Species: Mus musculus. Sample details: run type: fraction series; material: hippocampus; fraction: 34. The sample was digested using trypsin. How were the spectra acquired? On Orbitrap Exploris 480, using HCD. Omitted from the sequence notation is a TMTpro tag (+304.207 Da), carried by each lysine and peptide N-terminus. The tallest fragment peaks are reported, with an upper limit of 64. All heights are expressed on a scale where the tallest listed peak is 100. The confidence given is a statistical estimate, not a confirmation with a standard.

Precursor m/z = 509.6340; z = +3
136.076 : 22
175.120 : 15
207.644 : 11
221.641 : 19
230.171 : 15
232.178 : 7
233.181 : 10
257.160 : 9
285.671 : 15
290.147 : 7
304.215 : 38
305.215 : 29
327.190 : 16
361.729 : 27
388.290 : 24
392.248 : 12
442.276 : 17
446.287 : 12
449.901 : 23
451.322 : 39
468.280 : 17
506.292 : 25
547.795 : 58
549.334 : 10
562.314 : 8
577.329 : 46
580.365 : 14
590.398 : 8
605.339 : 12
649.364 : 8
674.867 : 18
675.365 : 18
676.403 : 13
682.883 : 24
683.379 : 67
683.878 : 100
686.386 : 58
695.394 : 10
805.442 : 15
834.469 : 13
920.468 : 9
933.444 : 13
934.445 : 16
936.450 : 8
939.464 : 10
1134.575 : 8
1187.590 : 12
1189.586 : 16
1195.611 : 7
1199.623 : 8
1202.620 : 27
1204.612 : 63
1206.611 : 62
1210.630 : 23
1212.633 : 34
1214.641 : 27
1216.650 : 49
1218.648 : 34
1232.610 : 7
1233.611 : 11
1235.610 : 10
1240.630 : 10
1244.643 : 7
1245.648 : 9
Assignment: SNAVEDRK
P(correct): 99%
Formula: C52[13C]14H113N15[15N]4O21
Calculated monoisotopic mass: 1525.8710 Da
Error: +6.0 ppm
Share of listed intensity explained: 21%
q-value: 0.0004
Measured neutral mass: 1525.880 Da
Order not shown by the fragments: none
Interpreted peaks: y1 451.322, y2^2 304.215, y3^2 361.729, b1 392.248, b2 506.292, b3 577.329, b4 676.403, b5 805.442, b6 920.468, y2-NH3 590.398, y4-NH3 834.469, a3 549.334, tag ion 305.215